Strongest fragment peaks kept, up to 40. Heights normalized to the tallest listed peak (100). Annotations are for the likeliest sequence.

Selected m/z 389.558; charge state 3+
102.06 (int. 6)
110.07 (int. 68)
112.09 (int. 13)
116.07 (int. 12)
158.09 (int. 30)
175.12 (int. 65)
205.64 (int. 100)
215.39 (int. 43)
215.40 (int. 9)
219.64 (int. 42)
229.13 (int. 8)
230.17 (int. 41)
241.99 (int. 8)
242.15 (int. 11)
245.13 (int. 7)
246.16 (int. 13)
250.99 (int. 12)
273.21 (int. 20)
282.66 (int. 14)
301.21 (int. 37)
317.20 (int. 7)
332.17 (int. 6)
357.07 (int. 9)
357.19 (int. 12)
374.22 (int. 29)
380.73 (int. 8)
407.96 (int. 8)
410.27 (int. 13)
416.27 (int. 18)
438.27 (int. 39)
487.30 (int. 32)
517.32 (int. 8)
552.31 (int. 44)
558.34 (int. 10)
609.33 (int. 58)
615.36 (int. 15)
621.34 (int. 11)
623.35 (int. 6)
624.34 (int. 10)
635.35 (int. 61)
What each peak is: y1 +R 175.12; y2 +A 246.16; y3 +Q 374.22; y4 +L 487.30; y5 +A 558.34; y6 +G 615.36; b1 +(+229.16)-A 301.21; b2 +H 438.27; b2^2+ 219.64; b3 +N 552.31; b4 +G 609.33; y1-NH3 158.09; y2-NH3 229.13; y3-NH3 357.19; b5-NH3^2+ 332.17; a1 273.21; a2 410.27; internal LQ 242.15; immonium H 110.07; immonium R-NH3 112.09; tag ion 230.17
Call: (+229.16)-AHNGALQAR [99%]
Elemental formula: C46[13C]4H84N17[15N]O14
Calculated monoisotopic mass: 1165.6519 Da
Intensity explained: 63%
Bond coverage: 8 of 8
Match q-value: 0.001
Organism: Homo sapiens
Order taken from the database: none

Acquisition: Sample species: Homo sapiens. Enzyme: trypsin. Run on Q Exactive HF-X. Processing: isotope clusters collapsed and converted to charge 1; other peaks left as measured.